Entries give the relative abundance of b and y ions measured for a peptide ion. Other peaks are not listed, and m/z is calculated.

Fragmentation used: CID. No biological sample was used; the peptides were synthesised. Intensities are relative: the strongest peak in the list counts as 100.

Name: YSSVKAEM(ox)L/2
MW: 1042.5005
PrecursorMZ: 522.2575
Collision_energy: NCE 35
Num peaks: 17
251.10 39 b2
279.14 16 y2
338.13 2 b3
397.21 5 y7++
408.18 6 y3
437.20 9 b4
440.73 2 y8++
456.71 42 b8++
479.22 11 y4
565.30 4 b5
607.31 38 y5
636.34 5 b6
706.38 15 y6
765.38 19 b7
793.41 100 y7
880.44 13 y8
912.41 18 b8

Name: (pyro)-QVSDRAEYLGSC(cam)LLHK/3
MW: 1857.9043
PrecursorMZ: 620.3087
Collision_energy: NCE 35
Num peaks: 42
199.13 2 y3++
211.11 1 b2
284.17 7 y2
285.14 1 b5++
298.14 1 b3
335.69 3 y5++
379.20 9 y6++
385.18 4 b7++
397.26 7 y3
407.72 23 y7++
413.17 3 b4
464.26 19 y8++
466.71 12 b8++
510.34 12 y4
523.25 8 b9++
545.79 12 y9++
551.76 12 b10++
569.27 4 b5
595.28 4 b11++
610.31 4 y10++
640.30 6 b6
645.83 3 y11++
670.37 13 y5
675.29 2 b12++
723.88 5 y12++
731.84 4 b13++
757.40 22 y6
769.35 67 b7
781.39 4 y13++
788.38 3 b14++
814.42 100 y7
824.91 4 y14++
856.91 43 b15++
874.44 1 y15++
927.51 15 y8
932.41 86 b8
1045.49 17 b9
1090.57 2 y9
1102.52 5 b10
1349.58 1 b12
1462.66 2 b13
1575.75 4 b14

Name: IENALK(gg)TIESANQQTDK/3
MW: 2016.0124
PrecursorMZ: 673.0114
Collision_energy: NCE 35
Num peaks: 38
243.13 13 b2
262.14 4 y2
357.18 4 b3
363.19 7 y3
367.18 2 y6++
402.70 1 y7++
428.21 11 b4
442.75 2 b7++
446.21 4 y8++
491.25 8 y4
499.29 5 b8++
510.73 6 y9++
541.30 20 b5
563.81 7 b9++
567.28 7 y10++
607.32 5 b10++
617.80 11 y11++
619.30 7 y5
642.84 8 b11++
699.86 3 b12++
733.35 26 y6
738.87 26 y12++
763.89 6 b13++
783.44 10 b6
795.41 27 y13++
804.38 9 y7
827.92 5 b14++
830.93 12 y14++
878.45 2 b15++
884.48 11 b7
887.95 100 y15++
891.42 20 y8
935.96 7 b16++
952.47 18 y16++
997.57 7 b8
1020.46 27 y9
1126.61 3 b9
1133.54 2 y10

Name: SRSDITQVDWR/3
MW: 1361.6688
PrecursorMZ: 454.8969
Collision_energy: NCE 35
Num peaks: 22
175.12 2 y1
244.14 1 b2
280.15 2 b5++
288.15 21 y4++
330.67 41 b6++
331.17 14 b3
352.18 39 y5++
361.20 29 y2
394.70 59 b7++
402.70 23 y6++
444.23 81 b8++
446.20 9 b4
476.23 100 y3
501.75 20 b9++
559.28 44 b5
560.28 12 y9++
575.29 98 y4
594.79 5 b10++
660.33 28 b6
703.35 37 y5
788.39 22 b7
804.40 2 y6

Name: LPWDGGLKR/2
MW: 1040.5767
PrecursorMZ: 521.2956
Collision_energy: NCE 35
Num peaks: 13
175.12 6 y1
211.14 3 b2
303.21 2 y2
397.22 2 b3
416.30 21 y3
464.75 100 y8++
473.32 2 y4
512.25 35 b4
530.34 17 y5
645.37 16 y6
831.45 17 y7
867.47 4 b8
928.50 2 y8

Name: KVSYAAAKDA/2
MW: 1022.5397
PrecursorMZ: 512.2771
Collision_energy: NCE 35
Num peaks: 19
205.08 9 y2
228.17 7 b2
315.20 7 b3
333.18 13 y3
398.70 2 y8++
404.21 17 y4
410.24 4 b8++
448.23 4 y9++
467.75 100 b9++
475.25 19 y5
478.27 6 b4
546.29 13 y6
549.30 9 b5
620.34 14 b6
691.38 37 b7
709.35 9 y7
796.38 63 y8
819.47 24 b8
895.45 33 y9